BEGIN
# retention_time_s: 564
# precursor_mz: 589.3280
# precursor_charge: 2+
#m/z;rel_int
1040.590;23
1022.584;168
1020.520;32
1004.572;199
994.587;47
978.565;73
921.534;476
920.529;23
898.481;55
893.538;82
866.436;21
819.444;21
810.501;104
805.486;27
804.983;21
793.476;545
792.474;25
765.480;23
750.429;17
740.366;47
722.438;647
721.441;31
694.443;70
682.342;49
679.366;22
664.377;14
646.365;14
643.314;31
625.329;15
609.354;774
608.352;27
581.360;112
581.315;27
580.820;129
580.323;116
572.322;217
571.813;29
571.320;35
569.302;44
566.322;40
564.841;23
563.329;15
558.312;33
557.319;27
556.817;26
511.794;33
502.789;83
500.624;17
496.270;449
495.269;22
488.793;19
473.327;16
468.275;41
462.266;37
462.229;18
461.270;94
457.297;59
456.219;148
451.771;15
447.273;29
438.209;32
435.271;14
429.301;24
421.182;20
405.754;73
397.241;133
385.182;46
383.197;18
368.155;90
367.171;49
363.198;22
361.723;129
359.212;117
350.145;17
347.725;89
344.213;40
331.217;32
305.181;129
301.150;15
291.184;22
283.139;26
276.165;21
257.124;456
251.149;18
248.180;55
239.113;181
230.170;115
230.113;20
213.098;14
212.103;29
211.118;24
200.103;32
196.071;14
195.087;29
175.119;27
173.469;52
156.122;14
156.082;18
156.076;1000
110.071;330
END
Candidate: [TMT6plex]-EHLIAQTH
Match probability: 99%
Alternatives: none
Mods: a TMT 6/10/11-plex tag on the N-terminus
Precursor mass error: -3.4 ppm
Explained intensity: 77%
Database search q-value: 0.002
Taxon: Chaetomium thermophilum
Neutral mass: 1176.641 Da
Cleavage: one end was not made by the enzyme
Stretches of unproven order: none
Peak annotations:
y1 +H	156.076
y2 +T	257.124
y3 +Q	385.182
y4 +A	456.219
y5 +I	569.302
y7 +HL	819.444
b1 +[TMT6plex]-E	359.212
b2 +H	496.270
b3 +L	609.354
b4 +I	722.438
b4++	361.723
b5 +A	793.476
b5++	397.241
b6 +Q	921.534
b6++	461.270
b7 +T	1022.584
b7++	511.794
y2-H2O	239.113
y3-H2O	367.171
y3-NH3	368.155
y4-H2O	438.209
y6-H2O	664.377
b7-H2O	1004.572
b7-H2O++	502.789
a1	331.217
a2	468.275
a3	581.360
a4	694.443
a5	765.480
a6	893.538
a7	994.587
precursor-H2O++	580.323
precursor-NH3++	580.820
AQ internal	200.103
QT-H2O internal	212.103
QT internal	230.113
HL internal	251.149
AQT-H2O internal	283.139
AQT internal	301.150
HLIA internal	435.271
H immonium	110.071
whole tag	230.170

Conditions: The sample was taken from Thermochaetoides thermophila. Experimental condition: strain: CGMCC 3.17990; material: mycelium; medium: CCM medium; time: 3 days growth; temperature: 30, 50 and 55 °C mixed in one TMT set; fraction: 11. Protease for the digest: trypsin. Precursors were fragmented using HCD; instrument: Q Exactive Plus.